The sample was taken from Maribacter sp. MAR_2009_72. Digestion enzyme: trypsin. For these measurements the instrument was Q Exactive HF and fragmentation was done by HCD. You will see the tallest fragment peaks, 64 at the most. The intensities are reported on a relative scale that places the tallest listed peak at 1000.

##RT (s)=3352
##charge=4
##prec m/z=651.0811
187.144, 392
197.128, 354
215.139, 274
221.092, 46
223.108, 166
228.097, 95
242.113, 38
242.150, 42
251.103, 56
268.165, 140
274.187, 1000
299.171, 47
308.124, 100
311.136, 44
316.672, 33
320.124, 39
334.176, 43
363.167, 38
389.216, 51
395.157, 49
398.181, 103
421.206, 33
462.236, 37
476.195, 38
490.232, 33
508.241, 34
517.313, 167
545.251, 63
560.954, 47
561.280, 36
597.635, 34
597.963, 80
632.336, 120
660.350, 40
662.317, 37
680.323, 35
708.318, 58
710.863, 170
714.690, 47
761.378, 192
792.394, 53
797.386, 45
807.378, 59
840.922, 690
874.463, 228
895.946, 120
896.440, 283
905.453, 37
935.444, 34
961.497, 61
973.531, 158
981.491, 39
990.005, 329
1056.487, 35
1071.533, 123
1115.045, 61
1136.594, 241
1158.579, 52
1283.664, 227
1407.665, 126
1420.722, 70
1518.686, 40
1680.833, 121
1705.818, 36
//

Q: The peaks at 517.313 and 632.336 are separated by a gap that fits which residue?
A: For a gap of 115.023, the match is aspartate (D), with residue mass 115.027.

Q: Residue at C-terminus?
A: R, that is, arginine.

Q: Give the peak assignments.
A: y(2) +VR at 274.187, y(3) +D at 389.216, y(4) +K at 517.313, y(5) +D at 632.336, y(5)^2 at 316.672, y(6) +E at 761.378, y(7) +I at 874.463, y(8) +V at 973.531, y(9) +Y at 1136.594, y(10) +F at 1283.664, y(11) +H at 1420.722, y(11)^2 at 710.863, y(12)^2 +Y at 792.394, y(13) +P at 1680.833, y(13)^2 at 840.922, y(13)^3 at 560.954, y(15)^2 +LQ at 961.497, y(16)^2 +G at 990.005, y(17)^2 +Y at 1071.533, y(17)^3 at 714.690, y(18)^2 +S at 1115.045, y(19)^2 +S at 1158.579, b(2) +LT at 215.139, b(7) at 680.323, y(14)-18^2 at 895.946, y(14)-17^2 at 896.440, y(16)-17^2 at 981.491, b(2)-18 at 197.128, b(3)-18 at 268.165, b(7)-18 at 662.317, a(2) at 187.144, internal YG at 221.092, internal SY-28 at 223.108, internal LQ at 242.150, internal SY at 251.103, internal GLQ at 299.171, internal SYG at 308.124, internal YGL at 334.176, internal SSYG at 395.157, internal PYH at 398.181, internal SYGL at 421.206, internal YGLQ at 462.236, internal PYHF at 545.251, internal PYHFY at 708.318, internal PYHFYV at 807.378

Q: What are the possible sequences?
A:
1. LTASSYGLQPYHFYVIEDKDVR, probability 99%